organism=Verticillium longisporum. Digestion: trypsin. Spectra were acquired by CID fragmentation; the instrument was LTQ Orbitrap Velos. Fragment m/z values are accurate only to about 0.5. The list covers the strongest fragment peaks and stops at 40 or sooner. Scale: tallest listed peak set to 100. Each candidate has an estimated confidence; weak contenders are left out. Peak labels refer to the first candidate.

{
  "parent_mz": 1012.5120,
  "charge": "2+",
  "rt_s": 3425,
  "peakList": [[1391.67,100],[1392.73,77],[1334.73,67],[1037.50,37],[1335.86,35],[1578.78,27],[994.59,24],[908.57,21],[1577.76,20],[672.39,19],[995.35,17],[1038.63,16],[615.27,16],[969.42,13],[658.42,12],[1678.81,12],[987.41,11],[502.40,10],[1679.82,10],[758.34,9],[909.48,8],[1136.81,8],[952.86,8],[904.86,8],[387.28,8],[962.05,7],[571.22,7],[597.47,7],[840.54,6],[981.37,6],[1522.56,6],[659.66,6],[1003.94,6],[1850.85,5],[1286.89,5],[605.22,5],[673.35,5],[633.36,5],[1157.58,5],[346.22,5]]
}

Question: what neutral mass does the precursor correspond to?
2023.009 Da, which is the difference m/z − 1.00728 multiplied by 2.

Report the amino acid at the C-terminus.
That is arginine (R).

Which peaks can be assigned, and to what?
387.28 [y3 +VLR], 502.40 [y4 +D], 658.42 [y6 +GV], 908.57 [y8 +SY], 1037.50 [y9 +E], 1334.73 [y12 +PTV], 1391.67 [y13 +G], 1577.76 [y14 +W], 1678.81 [y15 +T], 962.05 [y17²⁺ +PF], 346.22 [b3 +TPF], 633.36 [b5 +TW], 987.41 [b9], 615.27 [b5-H2O], 672.39 [b6-H2O], 969.42 [b9-H2O], 605.22 [a5], 909.48 [y8 M+1], 1038.63 [y9 M+1], 1335.86 [y12 M+1], 1392.73 [y13 M+1], 1679.82 [y15 M+1]

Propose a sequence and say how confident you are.
#1 TPFTWGPTVESYGVDVLR - confident, 99%

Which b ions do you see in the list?
b3, b5 and b9.

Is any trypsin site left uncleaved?
The peptide contains none.

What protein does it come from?
beta-glucosidase (BN1723_012456, A0A0G4LJ67), residues 594 to 611; the same sequence is also encoded elsewhere (other genes: 5).

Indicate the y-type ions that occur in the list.
y3, y4, y6, y8, y9, y12, y13, y14, y15 and y17.